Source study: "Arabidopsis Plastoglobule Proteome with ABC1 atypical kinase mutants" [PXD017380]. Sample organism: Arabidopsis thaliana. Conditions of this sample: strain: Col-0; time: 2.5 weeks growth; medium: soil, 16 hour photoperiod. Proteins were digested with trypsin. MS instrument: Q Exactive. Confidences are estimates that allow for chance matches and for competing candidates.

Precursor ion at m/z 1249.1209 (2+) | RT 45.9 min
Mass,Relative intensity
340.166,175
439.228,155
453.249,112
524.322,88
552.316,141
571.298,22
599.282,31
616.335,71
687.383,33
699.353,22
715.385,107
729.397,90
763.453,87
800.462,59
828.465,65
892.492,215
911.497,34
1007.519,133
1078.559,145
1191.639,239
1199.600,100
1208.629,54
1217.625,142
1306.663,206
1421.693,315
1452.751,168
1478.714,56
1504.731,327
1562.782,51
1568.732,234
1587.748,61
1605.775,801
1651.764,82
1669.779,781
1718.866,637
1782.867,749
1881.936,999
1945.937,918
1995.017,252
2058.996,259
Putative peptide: VPNQLYLTM[Oxidation]DDLADEFGIGTLR (near certain)
Chemical formula: C110H173N27O37S | Calculated monoisotopic mass: 2496.2206 Da | Intensity explained: 91%
Peak labels: 439.228 b4, 453.249 internal PNQL, 524.322 a5, 552.316 b5, 687.383 a6, 715.385 b6, 729.397 internal PNQLYL, 763.453 y7, 828.465 b7, 892.492 y8, 911.497 b8-H2O, 1007.519 y9, 1078.559 y10, 1191.639 y11, 1199.600 y21++, 1306.663 y12, 1421.693 y13, 1504.731 y14-CH4SO, 1568.732 y14, 1587.748 b14-H2O, 1605.775 b14, 1651.764 y15-H2O, 1669.779 y15, 1718.866 y16-CH4SO, 1782.867 y16, 1881.936 y17-CH4SO, 1945.937 y17, 1995.017 y18-CH4SO, 2058.996 y18